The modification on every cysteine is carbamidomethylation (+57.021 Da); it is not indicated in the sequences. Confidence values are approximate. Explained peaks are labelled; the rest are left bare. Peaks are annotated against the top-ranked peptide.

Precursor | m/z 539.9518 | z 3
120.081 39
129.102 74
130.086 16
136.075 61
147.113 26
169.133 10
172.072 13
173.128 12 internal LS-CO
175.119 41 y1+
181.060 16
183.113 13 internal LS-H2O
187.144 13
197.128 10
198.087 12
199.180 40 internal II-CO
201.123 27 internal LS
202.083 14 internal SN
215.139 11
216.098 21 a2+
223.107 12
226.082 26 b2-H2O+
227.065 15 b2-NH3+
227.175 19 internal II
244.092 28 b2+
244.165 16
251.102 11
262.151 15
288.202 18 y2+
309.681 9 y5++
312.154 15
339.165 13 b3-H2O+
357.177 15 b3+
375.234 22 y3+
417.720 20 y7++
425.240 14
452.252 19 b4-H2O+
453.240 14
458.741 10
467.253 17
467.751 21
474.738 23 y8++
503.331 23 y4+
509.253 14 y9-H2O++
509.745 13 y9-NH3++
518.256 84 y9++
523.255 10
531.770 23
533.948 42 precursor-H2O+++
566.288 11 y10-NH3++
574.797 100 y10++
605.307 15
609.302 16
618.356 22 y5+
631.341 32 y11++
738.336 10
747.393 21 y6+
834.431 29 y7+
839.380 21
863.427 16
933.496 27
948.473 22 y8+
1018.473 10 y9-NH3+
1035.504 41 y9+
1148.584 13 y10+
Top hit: QDIILSNSEDKSIR
Estimated probability: 0.99
Runners-up: n/a
Mods: none
Chemical formula: C67H116N20O26
Theoretical neutral mass: 1616.8370 Da
Mass error: -2.1 ppm
Share of listed intensity explained: 60%
Bonds covered: 12 of 13
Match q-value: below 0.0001
Source protein: Coatomer subunit alpha (A0A7M7H8T3)
Protein positions: 263-276
Precursor neutral mass: 1616.834 Da
Order taken from the database: Q1-D2

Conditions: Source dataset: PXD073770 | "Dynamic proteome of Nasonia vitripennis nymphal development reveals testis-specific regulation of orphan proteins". Organism: Nasonia vitripennis. The peptides come from proteins digested with trypsin. These spectra were measured on Q Exactive HF.